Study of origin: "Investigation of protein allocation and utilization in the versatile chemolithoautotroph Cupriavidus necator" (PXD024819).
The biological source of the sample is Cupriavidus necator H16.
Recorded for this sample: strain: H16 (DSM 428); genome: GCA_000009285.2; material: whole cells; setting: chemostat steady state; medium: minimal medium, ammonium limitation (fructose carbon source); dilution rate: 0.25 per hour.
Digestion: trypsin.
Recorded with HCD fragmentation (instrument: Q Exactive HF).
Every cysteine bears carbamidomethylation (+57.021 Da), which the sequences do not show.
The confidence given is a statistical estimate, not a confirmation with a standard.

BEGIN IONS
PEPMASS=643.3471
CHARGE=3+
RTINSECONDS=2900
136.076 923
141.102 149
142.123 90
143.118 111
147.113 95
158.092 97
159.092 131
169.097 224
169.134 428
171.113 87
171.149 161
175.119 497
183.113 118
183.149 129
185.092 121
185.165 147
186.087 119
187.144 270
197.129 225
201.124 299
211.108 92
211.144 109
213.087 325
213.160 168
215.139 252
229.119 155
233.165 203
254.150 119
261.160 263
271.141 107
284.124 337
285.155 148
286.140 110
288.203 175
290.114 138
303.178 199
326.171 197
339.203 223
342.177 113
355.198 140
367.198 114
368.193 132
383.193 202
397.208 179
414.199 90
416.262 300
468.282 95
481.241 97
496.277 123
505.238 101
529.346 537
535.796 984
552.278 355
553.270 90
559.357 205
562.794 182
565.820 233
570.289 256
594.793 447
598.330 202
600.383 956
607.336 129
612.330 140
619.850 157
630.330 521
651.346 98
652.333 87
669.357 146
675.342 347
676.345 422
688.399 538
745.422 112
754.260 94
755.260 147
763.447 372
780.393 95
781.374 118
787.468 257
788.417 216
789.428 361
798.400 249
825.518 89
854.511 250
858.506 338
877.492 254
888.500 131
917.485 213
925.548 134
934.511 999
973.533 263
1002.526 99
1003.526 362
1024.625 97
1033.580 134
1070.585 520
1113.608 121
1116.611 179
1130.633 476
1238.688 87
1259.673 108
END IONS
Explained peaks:
136.076 → Imm-Y
158.092 → y1-NH3+
175.119 → y1+
201.124 → a2+
211.108 → b2-H2O+
229.119 → b2+
254.150 → internal PVG
271.141 → internal GVN
285.155 → internal VNA
286.140 → b3+
288.203 → y2+
326.171 → internal VEP
342.177 → internal GVNA
367.198 → b4-H2O+
368.193 → internal PVGN
383.193 → internal EPVG
397.208 → internal AVEP
414.199 → internal NAVE
416.262 → y3+
481.241 → b5-H2O+
529.346 → y4+
552.278 → b6-H2O+
565.820 → y10++
570.289 → b6+
600.383 → y5+
651.346 → b7-H2O+
652.333 → b7-NH3+
669.357 → b7+
763.447 → y6+
780.393 → b8-H2O+
781.374 → b8-NH3+
798.400 → b8+
877.492 → y7+
917.485 → y8-NH3+
934.511 → y8+
1033.580 → y9+
1113.608 → y10-NH3+
1130.633 → y10+
1259.673 → y11+
Top candidate: EVGVNAVEPVGNYAIQIR (confidence 0.99)
PTMs: none | Explained intensity: 43% | Source protein: DUF971 domain-containing protein (H16_A0444, Q0KEH7) | Species: Cupriavidus necator | Residues the ladder does not order: E1-V2, V4-A6